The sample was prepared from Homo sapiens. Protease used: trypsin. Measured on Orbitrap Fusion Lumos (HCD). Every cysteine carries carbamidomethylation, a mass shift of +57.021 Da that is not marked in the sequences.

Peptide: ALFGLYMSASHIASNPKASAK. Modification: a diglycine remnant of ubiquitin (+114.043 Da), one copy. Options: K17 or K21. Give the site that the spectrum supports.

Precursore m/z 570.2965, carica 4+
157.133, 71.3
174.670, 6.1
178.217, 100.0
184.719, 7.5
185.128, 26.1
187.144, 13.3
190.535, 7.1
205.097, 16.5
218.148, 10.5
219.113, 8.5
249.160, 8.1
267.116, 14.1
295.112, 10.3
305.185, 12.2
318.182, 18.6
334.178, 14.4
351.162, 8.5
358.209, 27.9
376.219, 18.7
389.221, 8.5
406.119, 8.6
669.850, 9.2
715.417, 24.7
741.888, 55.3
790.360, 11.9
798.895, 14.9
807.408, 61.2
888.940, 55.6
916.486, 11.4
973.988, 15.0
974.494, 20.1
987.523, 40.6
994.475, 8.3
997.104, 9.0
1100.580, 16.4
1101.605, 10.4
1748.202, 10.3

The site is K17, that is, ALFGLYMSASHIASNPK[GG]ASAK. Judged by y2 at 218.148, y3 at 305.185 and y4 at 376.219, the fit is to K17 and not to K21.

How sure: 99%
Matched peaks: y2 218.15; y3 305.19; y4 376.22; y6 715.42; y6(2+) 358.21; y8 916.49; y9 987.52; y14(2+) 741.89; y15(2+) 807.41; y16(2+) 888.94; y18(2+) 973.99; b2 185.13; b4 389.22; y15-NH3(2+) 798.90; a2 157.13; int FG 205.10; int YM-CO 267.12; int YM 295.11; int LFG 318.18; int GLY 334.18; y18(2+) iso1 974.49